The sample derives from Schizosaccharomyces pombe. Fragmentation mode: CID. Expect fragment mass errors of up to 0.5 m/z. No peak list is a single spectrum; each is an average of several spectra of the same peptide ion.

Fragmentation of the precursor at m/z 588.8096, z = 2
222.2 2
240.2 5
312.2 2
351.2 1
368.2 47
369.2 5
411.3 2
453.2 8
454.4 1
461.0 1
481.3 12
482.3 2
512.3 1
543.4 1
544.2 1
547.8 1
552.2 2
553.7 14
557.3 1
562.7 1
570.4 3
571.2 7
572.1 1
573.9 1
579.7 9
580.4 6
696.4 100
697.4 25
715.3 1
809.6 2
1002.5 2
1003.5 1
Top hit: E[Glu->pyro-Glu]QQIPSTVHR 99%
Modified residues: cyclisation to pyroglutamate on E1
Chemical formula: C50H81N17O16
Monoisotopic mass: 1175.6047 Da
Bond coverage: 7 of 9
Protein match: Small ribosomal subunit protein uS10 (rps20, O74893)
Protein's organism: Schizosaccharomyces pombe
Labelled peaks: y6 696.4 | b3 368.2 | y6 isotope 697.4 | b4 481.3 | parent-H2O++ 579.7 | a4 453.2 | b3 isotope 369.2 | b2 240.2 | y2 312.2 | y7 809.6 | b4 isotope 482.3 | y3 411.3 | b9 1002.5 | b3-NH3 351.2 | y4 512.3 | b9 isotope 1003.5